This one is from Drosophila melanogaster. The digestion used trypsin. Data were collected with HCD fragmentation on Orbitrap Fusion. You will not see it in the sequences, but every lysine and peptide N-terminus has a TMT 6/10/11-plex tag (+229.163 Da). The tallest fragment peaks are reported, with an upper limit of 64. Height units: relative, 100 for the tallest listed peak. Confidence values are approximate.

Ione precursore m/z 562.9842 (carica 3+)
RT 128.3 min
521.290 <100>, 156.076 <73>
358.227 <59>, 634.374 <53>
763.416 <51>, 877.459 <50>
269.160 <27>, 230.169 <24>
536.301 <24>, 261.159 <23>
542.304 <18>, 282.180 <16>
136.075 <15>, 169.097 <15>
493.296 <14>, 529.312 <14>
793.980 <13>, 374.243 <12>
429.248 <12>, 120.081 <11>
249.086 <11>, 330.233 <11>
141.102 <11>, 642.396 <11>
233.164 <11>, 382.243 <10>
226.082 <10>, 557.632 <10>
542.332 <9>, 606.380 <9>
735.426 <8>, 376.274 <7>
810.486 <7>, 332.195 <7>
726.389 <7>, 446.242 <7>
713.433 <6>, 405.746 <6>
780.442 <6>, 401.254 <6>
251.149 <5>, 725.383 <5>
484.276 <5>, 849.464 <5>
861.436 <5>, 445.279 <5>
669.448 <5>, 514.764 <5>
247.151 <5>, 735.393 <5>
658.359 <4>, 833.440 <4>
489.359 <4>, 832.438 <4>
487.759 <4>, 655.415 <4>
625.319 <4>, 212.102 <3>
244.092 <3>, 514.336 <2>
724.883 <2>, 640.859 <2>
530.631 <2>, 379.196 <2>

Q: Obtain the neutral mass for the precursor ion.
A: 1685.931 Da, calculated as (m/z − 1.00728) × 3.

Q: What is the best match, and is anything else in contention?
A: QYLENPALFLLH (prob. 0.99)

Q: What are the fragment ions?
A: imm F (120.081) | imm Y (136.075) | internal-PA-CO (141.102) | y1 (156.076) | internal-PA (169.097) | internal-NP (212.102) | internal-EN-H2O (226.082) | whole tag (230.169) | internal-LF-CO (233.164) | internal-EN (244.092) | y2-H2O (251.149) | internal-LF (261.159) | y2 (269.160) | internal-PAL (282.180) | a1 (330.233) | internal-ALF (332.195) | b1 (358.227) | internal-LFL (374.243) | y3 (382.243) | y7²⁺ (405.746) | internal-PALF (429.248) | internal-ALFL (445.279) | a2 (493.296) | b2 (521.290) | y4 (529.312) | internal-PALFL (542.332) | a3 (606.380) | b3 (634.374) | y5 (642.396) | internal-PALFLL (655.415) | y6 (713.433) | a4 (735.426) | b4 (763.416) | y7 (810.486) | a5 (849.464) | b5 (877.459)